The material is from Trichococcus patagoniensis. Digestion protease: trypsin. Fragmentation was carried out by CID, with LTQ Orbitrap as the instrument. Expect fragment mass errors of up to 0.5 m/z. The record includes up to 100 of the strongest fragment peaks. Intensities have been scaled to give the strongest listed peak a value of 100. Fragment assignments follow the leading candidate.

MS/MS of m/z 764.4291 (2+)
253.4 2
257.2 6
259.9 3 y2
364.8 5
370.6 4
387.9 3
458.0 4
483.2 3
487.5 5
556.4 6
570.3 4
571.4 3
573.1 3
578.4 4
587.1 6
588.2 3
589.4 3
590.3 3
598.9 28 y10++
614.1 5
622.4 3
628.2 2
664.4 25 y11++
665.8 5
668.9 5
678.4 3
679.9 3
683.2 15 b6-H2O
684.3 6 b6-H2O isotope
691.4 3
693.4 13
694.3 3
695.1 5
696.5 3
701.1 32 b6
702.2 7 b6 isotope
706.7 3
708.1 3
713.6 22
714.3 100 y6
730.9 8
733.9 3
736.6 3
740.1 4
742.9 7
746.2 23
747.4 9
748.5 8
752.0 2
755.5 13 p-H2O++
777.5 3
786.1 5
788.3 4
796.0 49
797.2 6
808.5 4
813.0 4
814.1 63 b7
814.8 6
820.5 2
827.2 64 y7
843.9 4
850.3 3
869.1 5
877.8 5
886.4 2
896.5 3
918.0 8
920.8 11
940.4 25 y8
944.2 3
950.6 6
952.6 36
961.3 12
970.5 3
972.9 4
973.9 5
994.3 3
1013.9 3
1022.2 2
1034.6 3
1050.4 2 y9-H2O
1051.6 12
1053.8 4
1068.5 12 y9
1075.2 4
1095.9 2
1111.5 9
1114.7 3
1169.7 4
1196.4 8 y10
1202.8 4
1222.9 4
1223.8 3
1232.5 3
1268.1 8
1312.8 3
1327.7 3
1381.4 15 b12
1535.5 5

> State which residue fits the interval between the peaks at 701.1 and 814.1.
A residue mass of 113.1, that of leucine or isoleucine (L/I), matches the observed gap of 113.0.

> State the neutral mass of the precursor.
Neutral mass: 1526.844 Da; formula: (m/z − 1.00728) × 2.

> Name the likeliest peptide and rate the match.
{"SIMQQIIPEDLLK": 0.99}

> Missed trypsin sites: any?
No site was missed.